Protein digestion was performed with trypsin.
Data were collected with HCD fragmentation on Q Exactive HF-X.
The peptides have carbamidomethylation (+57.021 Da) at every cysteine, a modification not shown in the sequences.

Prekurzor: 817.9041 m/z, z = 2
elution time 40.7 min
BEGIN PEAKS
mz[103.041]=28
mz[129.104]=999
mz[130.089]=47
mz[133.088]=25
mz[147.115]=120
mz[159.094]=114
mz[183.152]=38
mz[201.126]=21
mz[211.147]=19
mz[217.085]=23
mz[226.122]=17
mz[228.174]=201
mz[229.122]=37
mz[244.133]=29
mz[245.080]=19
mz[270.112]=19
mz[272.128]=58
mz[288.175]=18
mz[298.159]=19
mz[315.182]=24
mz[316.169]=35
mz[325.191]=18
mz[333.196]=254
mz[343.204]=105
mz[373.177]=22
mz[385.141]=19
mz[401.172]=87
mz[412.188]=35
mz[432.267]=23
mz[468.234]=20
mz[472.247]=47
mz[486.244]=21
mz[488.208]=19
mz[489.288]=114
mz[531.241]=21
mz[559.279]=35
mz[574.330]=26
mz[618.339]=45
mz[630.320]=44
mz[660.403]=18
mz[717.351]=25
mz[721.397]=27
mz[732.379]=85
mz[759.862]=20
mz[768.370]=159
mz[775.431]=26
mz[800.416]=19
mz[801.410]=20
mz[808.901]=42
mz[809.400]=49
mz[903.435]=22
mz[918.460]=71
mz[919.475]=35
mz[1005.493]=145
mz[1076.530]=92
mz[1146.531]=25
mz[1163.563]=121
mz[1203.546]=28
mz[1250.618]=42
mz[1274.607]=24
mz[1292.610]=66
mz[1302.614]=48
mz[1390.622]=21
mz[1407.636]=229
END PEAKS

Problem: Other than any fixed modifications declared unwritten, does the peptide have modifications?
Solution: The answer is no.

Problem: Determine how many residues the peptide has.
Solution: It contains 14 residues.

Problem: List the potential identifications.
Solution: VKDESASWNEGVWK
Confidence: near certain
Competing matches: none

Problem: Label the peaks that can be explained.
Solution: 129.104 [y1-H2O] | 130.089 [y1-NH3] | 147.115 [y1] | 159.094 [immonium W] | 211.147 [b2-NH3] | 217.085 [internal ES] | 228.174 [b2] | 244.133 [internal KD] | 245.080 [internal DE] | 316.169 [y2-NH3] | 325.191 [b3-H2O] | 333.196 [y2] | 343.204 [b3] | 373.177 [internal KDE] | 432.267 [y3] | 472.247 [b4] | 489.288 [y4] | 559.279 [b5] | 618.339 [y5] | 630.320 [b6] | 717.351 [b7] | 732.379 [y6] | 759.862 [y13-NH3 2+] | 768.370 [y13 2+] | 808.901 [p-H2O 2+] | 809.400 [p-H2O 2+ isotope] | 903.435 [b8] | 918.460 [y7] | 1005.493 [y8] | 1076.530 [y9] | 1146.531 [y10-NH3] | 1163.563 [y10] | 1203.546 [b11] | 1274.607 [y11-H2O] | 1292.610 [y11] | 1302.614 [b12] | 1390.622 [y12-NH3] | 1407.636 [y12]

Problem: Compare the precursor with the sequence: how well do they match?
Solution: Computed m/z 817.8941, giving +12.2 ppm error.

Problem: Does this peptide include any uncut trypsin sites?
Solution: The number of missed sites is 1: after K2.